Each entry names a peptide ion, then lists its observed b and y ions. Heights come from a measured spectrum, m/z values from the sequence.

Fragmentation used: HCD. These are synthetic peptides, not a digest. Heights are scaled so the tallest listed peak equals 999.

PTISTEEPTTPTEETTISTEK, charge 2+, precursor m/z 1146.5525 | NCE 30
147.1128 40 = y1
199.1077 410 = b2
312.1918 230 = b3
377.2031 110 = y3
399.2238 200 = b4
464.2351 599 = y4
500.2715 50 = b5
577.3192 130 = y5
629.3141 200 = b6
678.3668 120 = y6
758.3567 450 = b7
779.4146 220 = y7
855.4094 50 = b8
908.4571 110 = y8
1037.4998 50 = y9
1057.5048 110 = b10
1235.6001 789 = y11
1336.6478 150 = y12
1437.6956 50 = y13
1534.7483 999 = y14
1663.7909 130 = y15

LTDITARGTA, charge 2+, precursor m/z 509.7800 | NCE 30
215.1390 350 = b2
330.1660 280 = b3
345.2007 20 = y7++
404.2252 30 = y4
443.2500 50 = b4
453.2380 30 = y9++
465.2562 20 = b9++
475.2623 190 = y5
544.2977 10 = b5
576.3100 699 = y6
689.3940 310 = y7
804.4210 999 = y8
905.4687 360 = y9

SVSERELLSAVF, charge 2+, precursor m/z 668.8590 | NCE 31
166.0863 250 = y1
187.1077 130 = b2
265.1547 250 = y2
401.2087 10 = b7++
423.2238 20 = y4
457.7507 20 = b8++
501.2667 70 = b9++
536.7853 50 = b10++
559.2834 30 = b5
575.8088 30 = y10++
688.3260 40 = b6
801.4101 160 = b7
914.4942 240 = b8
1001.5262 170 = b9
1072.5634 999 = b10
1150.6102 80 = y10
1171.6317 180 = b11